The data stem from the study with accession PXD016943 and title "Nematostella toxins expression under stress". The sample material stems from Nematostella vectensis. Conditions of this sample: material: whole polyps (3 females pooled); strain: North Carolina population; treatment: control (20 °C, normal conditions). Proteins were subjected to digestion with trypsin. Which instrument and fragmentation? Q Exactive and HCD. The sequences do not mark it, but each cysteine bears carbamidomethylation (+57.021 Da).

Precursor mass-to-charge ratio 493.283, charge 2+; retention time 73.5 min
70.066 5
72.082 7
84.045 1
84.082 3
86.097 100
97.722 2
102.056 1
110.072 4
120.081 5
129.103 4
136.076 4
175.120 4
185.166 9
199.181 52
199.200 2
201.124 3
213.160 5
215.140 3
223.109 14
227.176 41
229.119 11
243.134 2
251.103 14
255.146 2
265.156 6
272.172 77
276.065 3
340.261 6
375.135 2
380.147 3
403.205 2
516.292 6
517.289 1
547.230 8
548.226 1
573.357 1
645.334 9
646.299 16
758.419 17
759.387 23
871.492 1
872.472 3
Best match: LLIVCDPR
How sure: high, 99%
Modified residues: only the fixed ones | Explained intensity: 75% | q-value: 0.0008 | Protein match: Small ribosomal subunit protein uS2 (v1g198553, A7RKS5) | Residues the ladder does not order: C5-D6
Matched peaks: 70.07 = Imm-P, 72.08 = Imm-V, 86.10 = Imm-L/I, 175.12 = y1, 185.17 = internal-IV-CO, 199.18 = a2, 213.16 = internal-IV, 227.18 = b2, 255.15 = y2-NH3, 272.17 = y2, 276.07 = internal-CD, 340.26 = b3, 375.14 = internal-VCD, 547.23 = y4, 646.30 = y5, 759.39 = y6, 872.47 = y7